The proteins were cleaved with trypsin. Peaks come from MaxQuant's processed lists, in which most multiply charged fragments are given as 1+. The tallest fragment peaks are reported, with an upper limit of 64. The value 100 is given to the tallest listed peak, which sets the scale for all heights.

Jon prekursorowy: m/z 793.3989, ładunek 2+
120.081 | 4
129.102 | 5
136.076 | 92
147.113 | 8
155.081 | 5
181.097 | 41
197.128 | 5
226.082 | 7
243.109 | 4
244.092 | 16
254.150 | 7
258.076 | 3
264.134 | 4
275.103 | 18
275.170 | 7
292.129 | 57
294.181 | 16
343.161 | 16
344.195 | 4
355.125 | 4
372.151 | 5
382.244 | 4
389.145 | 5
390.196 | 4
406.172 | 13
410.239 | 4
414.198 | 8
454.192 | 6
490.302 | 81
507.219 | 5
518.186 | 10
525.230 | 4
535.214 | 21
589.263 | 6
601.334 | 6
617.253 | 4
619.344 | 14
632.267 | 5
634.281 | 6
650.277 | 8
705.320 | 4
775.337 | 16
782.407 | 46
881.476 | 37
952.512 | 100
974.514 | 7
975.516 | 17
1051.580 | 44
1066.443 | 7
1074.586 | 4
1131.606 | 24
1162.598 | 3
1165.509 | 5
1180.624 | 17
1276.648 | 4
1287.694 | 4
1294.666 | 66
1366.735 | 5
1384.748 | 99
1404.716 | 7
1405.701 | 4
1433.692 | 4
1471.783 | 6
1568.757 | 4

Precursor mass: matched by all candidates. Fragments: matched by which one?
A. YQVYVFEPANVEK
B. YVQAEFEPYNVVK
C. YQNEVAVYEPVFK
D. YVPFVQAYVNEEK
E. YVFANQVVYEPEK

Choice C (YQNEVAVYEPVFK). Matched fragment ions of the b and y series: 3 for A, 1 for B, 15 for C, 1 for D and 1 for E.

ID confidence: 99%
Labelled peaks:
  120.081 Imm-F
  129.102 y1-H2O
  136.076 Imm-Y
  147.113 y1
  197.128 int(PV)
  226.082 int(NE-H2O)
  243.109 int(QN)
  244.092 int(NE)
  264.134 a2
  275.103 b2-NH3
  292.129 b2
  294.181 y2
  343.161 int(NEV)
  344.195 int(PVF)
  372.151 int(QNE)
  389.145 b3-NH3
  406.172 b3
  414.198 int(NEVA)
  490.302 y4
  507.219 a4
  518.186 b4-NH3
  535.214 b4
  601.334 y5-H2O
  617.253 b5-NH3
  619.344 y5
  634.281 b5
  705.320 b6
  782.407 y6
  881.476 y7
  952.512 y8
  1051.580 y9
  1180.624 y10
  1276.648 y11-H2O
  1294.666 y11
  1404.716 y12-H2O
  1405.701 y12-NH3